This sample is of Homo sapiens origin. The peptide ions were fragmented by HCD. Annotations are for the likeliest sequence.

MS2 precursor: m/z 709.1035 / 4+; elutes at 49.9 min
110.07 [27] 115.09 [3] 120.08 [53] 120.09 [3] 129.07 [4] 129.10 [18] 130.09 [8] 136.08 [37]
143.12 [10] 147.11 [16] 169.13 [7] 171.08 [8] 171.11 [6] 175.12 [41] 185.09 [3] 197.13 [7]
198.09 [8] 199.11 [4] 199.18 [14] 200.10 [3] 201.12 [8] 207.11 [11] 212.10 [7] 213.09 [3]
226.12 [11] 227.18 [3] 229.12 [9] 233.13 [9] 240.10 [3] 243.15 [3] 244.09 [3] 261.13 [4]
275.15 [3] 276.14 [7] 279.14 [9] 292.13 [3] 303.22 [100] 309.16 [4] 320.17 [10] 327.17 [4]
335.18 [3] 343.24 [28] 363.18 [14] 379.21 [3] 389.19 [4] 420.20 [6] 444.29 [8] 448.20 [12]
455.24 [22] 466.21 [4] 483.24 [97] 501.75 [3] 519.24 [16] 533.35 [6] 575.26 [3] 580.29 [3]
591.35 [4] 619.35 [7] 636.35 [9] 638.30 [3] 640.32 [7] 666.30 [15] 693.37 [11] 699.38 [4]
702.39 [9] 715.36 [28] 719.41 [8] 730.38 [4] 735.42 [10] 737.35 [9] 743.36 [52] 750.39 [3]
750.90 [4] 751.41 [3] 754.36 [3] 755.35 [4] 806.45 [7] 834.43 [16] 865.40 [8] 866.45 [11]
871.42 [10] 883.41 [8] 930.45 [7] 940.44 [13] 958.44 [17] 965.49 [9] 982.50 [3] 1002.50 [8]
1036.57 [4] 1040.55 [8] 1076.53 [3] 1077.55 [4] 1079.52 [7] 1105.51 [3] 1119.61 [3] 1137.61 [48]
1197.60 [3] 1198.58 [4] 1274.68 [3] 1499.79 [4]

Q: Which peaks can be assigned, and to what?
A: y1 at 175.12, y2 at 303.22, y5 at 693.37, y6 at 806.45, y8 at 1040.55, y9 at 1137.61, y10 at 1274.68, y12 at 1499.79, y12^2 at 750.39, b2 at 320.17, b3 at 483.24, b4 at 580.29, b5 at 743.36, b6 at 871.42, b7 at 958.44, b8 at 1105.51, y9-H2O at 1119.61, b3-NH3 at 466.21, b5-H2O^2 at 363.18, b7-H2O at 940.44, a3 at 455.24, a5 at 715.36, a7 at 930.45, int(TP-CO) at 171.11, int(PS) at 185.09, int(TP) at 199.11, int(PQ) at 226.12, int(YP-CO) at 233.13, int(QD) at 244.09, int(YP) at 261.13, int(FQ) at 276.14, int(YQ) at 292.13, int(QTP-H2O) at 309.16, int(QTP) at 327.17, int(PYQ) at 389.19, imm H at 110.07, imm F at 120.08, imm Y at 136.08

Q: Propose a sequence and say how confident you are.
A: RYYPYQSFQTPQHPSFLFQDKR [99%]

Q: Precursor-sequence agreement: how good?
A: Theoretical m/z 709.1016; mass error +2.7 ppm.

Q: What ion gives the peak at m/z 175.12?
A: The ion y1 gives the peak at m/z 175.12; it corresponds to the last residue (R), charge 1+.

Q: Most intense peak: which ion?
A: The peak at m/z 303.22 is y2: the last 2 residues (KR), charge 1+.